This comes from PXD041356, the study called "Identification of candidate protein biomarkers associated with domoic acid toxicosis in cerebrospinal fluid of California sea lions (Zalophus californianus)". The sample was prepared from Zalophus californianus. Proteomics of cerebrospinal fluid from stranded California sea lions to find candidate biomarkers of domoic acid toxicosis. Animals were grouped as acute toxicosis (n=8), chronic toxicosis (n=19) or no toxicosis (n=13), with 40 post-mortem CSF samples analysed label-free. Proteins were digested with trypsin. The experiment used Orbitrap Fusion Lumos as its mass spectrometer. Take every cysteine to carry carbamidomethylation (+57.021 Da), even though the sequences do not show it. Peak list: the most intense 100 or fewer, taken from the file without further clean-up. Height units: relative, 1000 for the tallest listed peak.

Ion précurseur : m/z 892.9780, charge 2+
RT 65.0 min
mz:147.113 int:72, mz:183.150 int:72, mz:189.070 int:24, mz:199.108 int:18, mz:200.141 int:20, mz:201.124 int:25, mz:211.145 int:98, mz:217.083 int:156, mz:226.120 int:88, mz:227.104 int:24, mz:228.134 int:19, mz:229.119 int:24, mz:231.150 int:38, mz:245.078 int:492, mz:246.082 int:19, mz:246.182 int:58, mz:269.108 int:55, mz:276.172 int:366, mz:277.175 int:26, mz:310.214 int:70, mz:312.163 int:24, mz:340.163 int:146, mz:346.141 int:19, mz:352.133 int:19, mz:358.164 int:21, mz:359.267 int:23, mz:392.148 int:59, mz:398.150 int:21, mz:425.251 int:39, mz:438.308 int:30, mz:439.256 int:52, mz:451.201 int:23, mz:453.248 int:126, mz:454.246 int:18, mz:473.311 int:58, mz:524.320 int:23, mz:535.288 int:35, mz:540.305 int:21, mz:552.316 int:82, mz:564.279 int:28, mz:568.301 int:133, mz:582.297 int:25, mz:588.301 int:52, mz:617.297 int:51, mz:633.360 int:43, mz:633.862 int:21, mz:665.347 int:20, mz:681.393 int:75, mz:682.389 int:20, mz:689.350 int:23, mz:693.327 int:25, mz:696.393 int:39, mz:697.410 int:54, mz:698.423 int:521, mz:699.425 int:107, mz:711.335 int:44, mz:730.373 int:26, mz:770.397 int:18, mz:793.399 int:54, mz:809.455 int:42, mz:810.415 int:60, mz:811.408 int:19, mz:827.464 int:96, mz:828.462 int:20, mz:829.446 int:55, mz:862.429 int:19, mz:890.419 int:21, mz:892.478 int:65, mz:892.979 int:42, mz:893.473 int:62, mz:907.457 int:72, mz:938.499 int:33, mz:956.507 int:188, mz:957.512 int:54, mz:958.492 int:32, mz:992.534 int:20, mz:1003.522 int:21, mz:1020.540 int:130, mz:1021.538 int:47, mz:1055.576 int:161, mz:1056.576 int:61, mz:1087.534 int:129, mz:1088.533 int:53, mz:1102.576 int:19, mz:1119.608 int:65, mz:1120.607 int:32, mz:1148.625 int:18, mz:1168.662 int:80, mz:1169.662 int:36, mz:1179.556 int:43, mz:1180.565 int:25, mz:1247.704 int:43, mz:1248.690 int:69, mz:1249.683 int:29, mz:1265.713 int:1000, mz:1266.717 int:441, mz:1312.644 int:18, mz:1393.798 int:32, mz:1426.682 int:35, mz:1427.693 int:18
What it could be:
  DEFKPLVEEPQNLVK	firm
Modified residues: none
Theoretical neutral mass: 1783.9356 Da
Intensity explained: 82%
Backbone bonds with an ion: 12 of 14
Measured neutral mass: 1783.941 Da
Cleavage: one end was not made by the enzyme
Ion assignments: 147.11 y1+, 246.18 y2+, 359.27 y3+, 473.31 y4+, 698.42 y6+, 827.46 y7+, 956.51 y8+, 1055.58 y9+, 1168.66 y10+, 1265.71 y11+, 633.36 y11++, 1393.80 y12+, 697.41 y12++, 245.08 b2+, 392.15 b3+, 617.30 b5+, 730.37 b6+, 829.45 b7+, 958.49 b8+, 1087.53 b9+, 1312.64 b11+, 1426.68 b12+, 770.40 b13++, 681.39 y6-NH3+, 809.46 y7-H2O+, 938.50 y8-H2O+, 1247.70 y11-H2O+, 1248.69 y11-NH3+, 811.41 b14-NH3++, 217.08 a2+, 892.98 precursor++, 183.15 internal-PL-CO, 199.11 internal-EP-CO, 200.14 internal-NL-CO, 201.12 internal-VE-CO, 211.15 internal-PL, 226.12 internal-PQ, 227.10 internal-EP, 228.13 internal-NL, 229.12 internal-VE, 276.17 internal-FK, 310.21 internal-PLV, 340.16 internal-PQN, 358.16 internal-VEE, 438.31 internal-KPLV, 439.26 internal-PLVE, 453.25 internal-PQNL, 552.32 internal-PQNLV, 568.30 internal-PLVEE, 246.08 b2+ M+1, 277.18 internal-FK M+1, 633.86 y11++ M+1, 699.43 y6+ M+1, 828.46 y7+ M+1, 893.47 precursor++ M+1, 957.51 y8+ M+1, 1056.58 y9+ M+1, 1088.53 b9+ M+1, 1169.66 y10+ M+1, 1249.68 y11-NH3+ M+1, 1266.72 y11+ M+1, 1427.69 b12+ M+1